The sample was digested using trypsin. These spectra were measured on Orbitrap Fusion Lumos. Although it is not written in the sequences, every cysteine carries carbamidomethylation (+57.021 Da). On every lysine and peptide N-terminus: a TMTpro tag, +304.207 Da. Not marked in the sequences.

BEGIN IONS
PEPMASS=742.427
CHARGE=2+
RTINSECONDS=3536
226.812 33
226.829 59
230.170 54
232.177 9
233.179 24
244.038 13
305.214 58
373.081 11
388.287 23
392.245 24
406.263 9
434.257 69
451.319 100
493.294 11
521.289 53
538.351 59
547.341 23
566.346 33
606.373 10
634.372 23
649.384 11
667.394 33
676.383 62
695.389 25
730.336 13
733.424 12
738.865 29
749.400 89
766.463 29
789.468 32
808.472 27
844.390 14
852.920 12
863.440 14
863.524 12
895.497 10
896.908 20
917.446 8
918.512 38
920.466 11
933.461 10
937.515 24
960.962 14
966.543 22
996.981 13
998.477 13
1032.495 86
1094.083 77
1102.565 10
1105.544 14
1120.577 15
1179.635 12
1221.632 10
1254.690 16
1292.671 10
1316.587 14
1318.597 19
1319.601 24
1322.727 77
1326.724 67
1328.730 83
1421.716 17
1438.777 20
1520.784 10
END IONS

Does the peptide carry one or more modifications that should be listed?
No, there is none to report.

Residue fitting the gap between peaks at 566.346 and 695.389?
The peaks are 129.043 apart, matching glutamate (E) with residue mass 129.043.

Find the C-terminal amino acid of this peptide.
The residue is lysine (K).

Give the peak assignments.
451.319 is y1 | 566.346 is y2 | 695.389 is y3 | 808.472 is y4 | 937.515 is y5 | 434.257 is b1 | 547.341 is b2 | 676.383 is b3 | 789.468 is b4 | 918.512 is b5 | 406.263 is a1 | 733.424 is prec-H2O^2 | 305.214 is whole tag

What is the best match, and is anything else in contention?
EIELEDK
Estimated confidence: near certain

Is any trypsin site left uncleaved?
None present.

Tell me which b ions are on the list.
b1, b2, b3, b4 and b5.